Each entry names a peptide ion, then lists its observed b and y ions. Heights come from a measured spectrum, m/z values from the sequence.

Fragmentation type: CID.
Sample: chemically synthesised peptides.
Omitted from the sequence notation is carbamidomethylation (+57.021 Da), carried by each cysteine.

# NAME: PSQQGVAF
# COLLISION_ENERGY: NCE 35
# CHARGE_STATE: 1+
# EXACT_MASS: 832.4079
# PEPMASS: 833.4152
313.151/22% b3 | 441.209/33% b4 | 498.231/11% b5 |
521.272/11% y5 | 597.299/100% b6 | 649.330/9% y6 |
668.336/89% b7 | 736.362/2% y7
$$$$

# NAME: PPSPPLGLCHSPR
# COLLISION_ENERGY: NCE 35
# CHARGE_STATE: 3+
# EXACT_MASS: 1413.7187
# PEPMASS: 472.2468
175.119/11% y1 | 248.635/22% y4^2+ | 272.172/11% y2 |
282.145/6% b3 | 328.650/11% y5^2+ | 359.204/33% y3 |
379.198/33% b4 | 385.192/17% y6^2+ | 413.703/22% y7^2+ |
496.263/39% y4 | 518.771/17% y9^2+ | 528.768/11% b10^2+ |
567.298/83% y10^2+ | 572.284/17% b11^2+ | 610.814/39% y11^2+ |
620.811/11% b12^2+ | 646.356/33% b7 | 656.293/22% y5 |
659.340/100% y12^2+ | 759.440/17% b8 | 826.399/11% y7 |
919.471/11% b9
$$$$

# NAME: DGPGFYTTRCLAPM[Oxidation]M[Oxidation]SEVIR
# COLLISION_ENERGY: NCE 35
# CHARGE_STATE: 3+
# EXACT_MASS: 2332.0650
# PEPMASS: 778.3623
288.203/2% y2 | 327.130/1% b4 | 387.271/2% y3 |
449.212/2% y7^2+ | 474.198/13% b5 | 497.738/100% y8^2+ |
516.314/3% y4 | 533.257/19% y9^2+ | 578.248/4% b10^2+ |
589.799/2% y10^2+ | 603.346/5% y5 | 634.790/15% b11^2+ |
637.262/6% b6 | 669.814/3% y11^2+ | 670.309/89% b12^2+ |
718.835/2% b13^2+ | 738.309/3% b7 | 747.865/7% y12^2+ |
750.381/11% y6 | 798.389/8% y13^2+ | 839.357/2% b8 |
848.913/28% y14^2+ | 865.870/2% b15^2+ | 897.417/3% y7 |
909.386/1% b16^2+ | 930.444/78% y15^2+ | 973.908/2% b17^2+ |
994.470/88% y8 | 995.458/43% b9 | 1003.978/20% y16^2+ |
1023.442/5% b18^2+ | 1032.489/7% y17^2+ | 1065.507/20% y9 |
1079.984/6% b19^2+ | 1081.016/4% y18^2+ | 1155.489/1% b10 |
1268.573/7% b11 | 1338.621/1% y11 | 1339.610/31% b12
$$$$

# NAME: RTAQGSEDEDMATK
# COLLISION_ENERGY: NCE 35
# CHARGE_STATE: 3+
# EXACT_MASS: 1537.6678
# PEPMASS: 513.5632
147.113/2% y1 | 229.130/7% b4^2+ | 248.160/30% y2 |
257.640/7% b5^2+ | 258.156/2% b2 | 283.136/7% y5^2+ |
301.156/33% b6^2+ | 319.198/30% y3 | 329.193/15% b3 |
347.657/15% y6^2+ | 365.678/43% b7^2+ | 405.171/43% y7^2+ |
423.191/35% b8^2+ | 450.238/20% y4 | 457.252/33% b4 |
469.692/37% y8^2+ | 487.712/80% b9^2+ | 514.273/2% b5 |
541.719/7% y10^2+ | 545.226/24% b10^2+ | 565.265/59% y5 |
601.305/48% b6 | 605.748/6% y11^2+ | 610.746/26% b11^2+ |
646.265/57% b12^2+ | 691.791/7% y13^2+ | 694.308/43% y6 |
696.788/80% b13^2+ | 730.348/26% b7 | 809.335/100% y7 |
845.375/6% b8 | 938.377/28% y8 | 1082.431/4% y10
$$$$

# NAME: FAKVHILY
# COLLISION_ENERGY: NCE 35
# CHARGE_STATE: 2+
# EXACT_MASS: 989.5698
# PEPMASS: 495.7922
182.081/7% y1 | 219.113/13% b2 | 295.165/20% y2 |
347.208/1% b3 | 348.713/25% b6^2+ | 386.739/6% y6^2+ |
405.255/100% b7^2+ | 408.249/2% y3 | 422.258/3% y7^2+ |
446.276/4% b4 | 545.308/3% y4 | 583.335/15% b5 |
644.377/4% y5 | 696.419/41% b6 | 772.472/12% y6 |
809.503/12% b7 | 843.509/2% y7
$$$$

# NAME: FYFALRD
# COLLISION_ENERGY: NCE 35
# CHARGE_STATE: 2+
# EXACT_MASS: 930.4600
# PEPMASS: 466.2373
290.146/4% y2 | 311.139/40% b2 | 399.719/16% b6^2+ |
403.230/9% y3 | 458.207/10% b3 | 474.267/19% y4 |
529.245/4% b4 | 621.336/100% y5 | 642.329/2% b5 |
784.399/3% y6 | 798.430/2% b6
$$$$

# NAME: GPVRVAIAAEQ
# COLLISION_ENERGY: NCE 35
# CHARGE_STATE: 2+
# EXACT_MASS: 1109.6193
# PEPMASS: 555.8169
276.119/18% y2 | 347.156/18% y3 | 382.742/1% b8^2+ |
410.251/4% b4 | 418.193/62% y4 | 482.782/20% b10^2+ |
509.319/5% b5 | 527.306/3% y10^2+ | 531.277/22% y5 |
580.357/28% b6 | 602.314/4% y6 | 693.441/100% b7 |
701.383/2% y7 | 764.478/56% b8 | 835.515/63% b9 |
857.484/2% y8 | 964.557/65% b10
$$$$

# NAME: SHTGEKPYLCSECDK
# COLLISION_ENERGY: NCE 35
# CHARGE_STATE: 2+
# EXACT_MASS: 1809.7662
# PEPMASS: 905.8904
326.146/7% b3 | 383.167/2% b4 | 422.170/9% y3 |
512.210/21% b5 | 551.213/3% y4 | 587.271/2% b10^2+ |
638.245/13% y5 | 640.305/25% b6 | 650.289/2% y10^2+ |
695.309/1% b12^2+ | 743.321/3% y12^2+ | 775.324/4% b13^2+ |
793.845/43% y13^2+ | 798.276/18% y6 | 832.838/37% b14^2+ |
862.374/7% y14^2+ | 900.421/1% b8 | 911.360/2% y7 |
1013.505/16% b9 | 1074.423/4% y8 | 1171.476/100% y9 |
1173.536/33% b10 | 1260.568/3% b11 | 1299.571/21% y10 |
1389.610/8% b12 | 1428.613/3% y11 | 1485.635/22% y12 |
1549.641/2% b13 | 1586.682/10% y13 | 1664.668/2% b14
$$$$

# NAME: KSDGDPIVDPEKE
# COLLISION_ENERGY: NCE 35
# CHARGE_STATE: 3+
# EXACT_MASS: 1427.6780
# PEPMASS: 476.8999
148.060/4% y1 | 216.134/4% b2 | 251.629/23% y4^2+ |
276.155/4% y2 | 300.635/13% b6^2+ | 309.142/38% y5^2+ |
357.177/51% b7^2+ | 358.677/94% y6^2+ | 388.183/4% b4 |
405.198/11% y3 | 406.711/72% b8^2+ | 415.219/6% y7^2+ |
463.745/53% y8^2+ | 502.251/70% y4 | 503.210/32% b5 |
512.751/4% b10^2+ | 521.259/2% y9^2+ | 549.769/4% y10^2+ |
577.272/8% b11^2+ | 600.262/47% b6 | 607.283/2% y11^2+ |
617.278/91% y5 | 641.320/47% b12^2+ | 650.799/11% y12^2+ |
713.346/100% b7 | 716.346/83% y6 | 812.415/17% b8 |
927.442/8% b9
$$$$

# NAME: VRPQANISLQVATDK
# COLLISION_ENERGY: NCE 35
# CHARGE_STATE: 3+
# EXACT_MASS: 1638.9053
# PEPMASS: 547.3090
256.177/3% b2 | 262.140/6% y2 | 276.666/2% b5^2+ |
331.179/4% y6^2+ | 333.688/20% b6^2+ | 363.187/37% y3 |
387.721/12% y7^2+ | 390.230/100% b7^2+ | 431.237/20% y8^2+ |
434.225/78% y4 | 481.288/31% b4 | 487.779/9% y9^2+ |
490.288/30% b9^2+ | 533.293/25% y5 | 552.325/3% b5 |
554.317/12% b10^2+ | 603.851/56% b11^2+ | 639.370/80% b12^2+ |
644.349/5% y12^2+ | 661.352/52% y6 | 666.368/23% b6 |
689.894/16% b13^2+ | 692.875/8% y13^2+ | 747.407/10% b14^2+ |
774.436/36% y7 | 779.452/20% b7 | 861.468/73% y8 |
866.484/9% b8 | 974.552/5% y9 | 979.568/3% b9
$$$$

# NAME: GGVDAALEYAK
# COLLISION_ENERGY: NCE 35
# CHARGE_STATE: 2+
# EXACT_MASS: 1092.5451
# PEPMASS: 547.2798
214.119/12% b3 | 218.150/7% y2 | 329.146/20% b4 |
381.213/37% y3 | 383.211/2% y7^2+ | 400.183/38% b5 |
440.724/2% y8^2+ | 471.220/35% b6 | 490.258/27% y9^2+ |
510.256/65% y4 | 518.769/2% y10^2+ | 584.304/39% b7 |
623.340/85% y5 | 694.377/100% y6 | 713.346/34% b8 |
765.414/48% y7 | 876.410/16% b9 | 880.441/86% y8 |
947.447/22% b10 | 979.509/1% y9
$$$$

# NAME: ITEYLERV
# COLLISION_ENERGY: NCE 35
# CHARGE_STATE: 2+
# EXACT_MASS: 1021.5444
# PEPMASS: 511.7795
215.139/31% b2 | 274.187/14% y2 | 344.182/7% b3 |
403.230/33% y3 | 404.714/4% y6^2+ | 453.240/76% b7^2+ |
455.237/9% y7^2+ | 516.314/17% y4 | 620.329/11% b5 |
679.377/53% y5 | 749.372/4% b6 | 808.420/100% y6 |
905.473/7% b7 | 909.468/18% y7
$$$$